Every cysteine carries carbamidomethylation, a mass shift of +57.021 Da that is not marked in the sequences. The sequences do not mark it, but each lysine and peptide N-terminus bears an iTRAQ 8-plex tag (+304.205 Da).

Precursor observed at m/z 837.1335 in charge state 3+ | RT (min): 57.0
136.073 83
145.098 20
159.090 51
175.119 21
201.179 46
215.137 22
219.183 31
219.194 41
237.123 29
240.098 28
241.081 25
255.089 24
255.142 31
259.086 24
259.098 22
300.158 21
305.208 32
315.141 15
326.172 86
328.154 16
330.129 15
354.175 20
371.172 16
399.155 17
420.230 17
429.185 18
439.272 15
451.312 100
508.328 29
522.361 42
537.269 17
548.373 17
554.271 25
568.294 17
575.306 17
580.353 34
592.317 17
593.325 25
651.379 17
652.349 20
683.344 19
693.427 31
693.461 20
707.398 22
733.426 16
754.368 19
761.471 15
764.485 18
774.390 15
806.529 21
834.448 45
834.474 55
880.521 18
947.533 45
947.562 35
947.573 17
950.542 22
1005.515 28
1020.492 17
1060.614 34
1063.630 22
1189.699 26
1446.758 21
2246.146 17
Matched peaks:
451.312 y1 +K
522.361 y2 +A
764.485 y4 +LE
950.542 y6 +AD
1063.630 y7 +L
593.325 b4
834.474 b6 +LQ
947.533 b7 +L
1060.614 b8 +L
1446.758 b11 +EQE
652.349 y9-17^2
575.306 b4-18
Top candidate: GSSGLQLLEQELADLEAK (confidence 0.99)
Mods: only the fixed ones | Elemental formula: C95[13C]14H185N27[15N]2O37 | Calculated mass: 2508.3897 Da | Mass error: -4.4 ppm | Explained intensity: 24% | Backbone bonds with an ion: 9 of 17 | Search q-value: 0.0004

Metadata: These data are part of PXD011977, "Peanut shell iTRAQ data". Organism of origin: Arachis hypogaea. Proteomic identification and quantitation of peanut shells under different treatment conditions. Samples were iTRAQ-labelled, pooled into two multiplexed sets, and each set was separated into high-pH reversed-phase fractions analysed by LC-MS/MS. Proteins were cut into peptides with trypsin. Mass spectrometer used: TripleTOF 5600.